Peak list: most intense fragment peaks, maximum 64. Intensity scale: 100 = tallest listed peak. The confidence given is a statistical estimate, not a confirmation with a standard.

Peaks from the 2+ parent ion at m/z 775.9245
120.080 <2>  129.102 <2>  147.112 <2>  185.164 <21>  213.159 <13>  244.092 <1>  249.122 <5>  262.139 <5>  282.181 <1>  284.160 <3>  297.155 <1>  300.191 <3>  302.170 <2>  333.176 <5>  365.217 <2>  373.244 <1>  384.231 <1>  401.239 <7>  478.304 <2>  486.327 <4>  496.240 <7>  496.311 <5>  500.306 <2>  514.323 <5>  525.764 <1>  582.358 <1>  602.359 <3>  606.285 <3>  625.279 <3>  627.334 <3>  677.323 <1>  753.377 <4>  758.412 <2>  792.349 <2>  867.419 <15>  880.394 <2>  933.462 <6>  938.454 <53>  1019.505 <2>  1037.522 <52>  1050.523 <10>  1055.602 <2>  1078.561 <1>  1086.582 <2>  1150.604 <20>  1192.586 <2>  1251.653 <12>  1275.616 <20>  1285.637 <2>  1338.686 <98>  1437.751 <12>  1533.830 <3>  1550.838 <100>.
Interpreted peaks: 129.102 y1-18 | 147.112 y1 | 185.164 a2 | 213.159 b2 | 262.139 y2 | 282.181 b3-18 | 284.160 int STL-18 | 300.191 b3 | 302.170 int STL | 333.176 y3 | 373.244 a4 | 401.239 b4 | 486.327 a5 | 496.240 y4 | 496.311 b5-18 | 514.323 b5 | 625.279 y5 | 753.377 y6 | 867.419 y7 | 938.454 y8 | 1019.505 y9-18 | 1037.522 y9 | 1055.602 b10 | 1150.604 y10 | 1251.653 y11 | 1338.686 y12 | 1437.751 y13 | 1550.838 p
Peptide candidates:
* IVSTLVANKEYADK [99%]
Modified residues: none
Elemental formula: C69H115N17O23
Error: -0.5 ppm
Intensity explained: 85%
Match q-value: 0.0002
Precursor neutral mass: 1549.834 Da
Residues whose order the peaks leave open: none

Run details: The sample is from Arabidopsis thaliana. Conditions of this sample: strain: Col-0; extract: anti-YFP co-immunoprecipitate. Cleavage enzyme: trypsin. Note that the instrument was Q Exactive. Peaks come from MaxQuant's processed lists, in which most multiply charged fragments are given as 1+.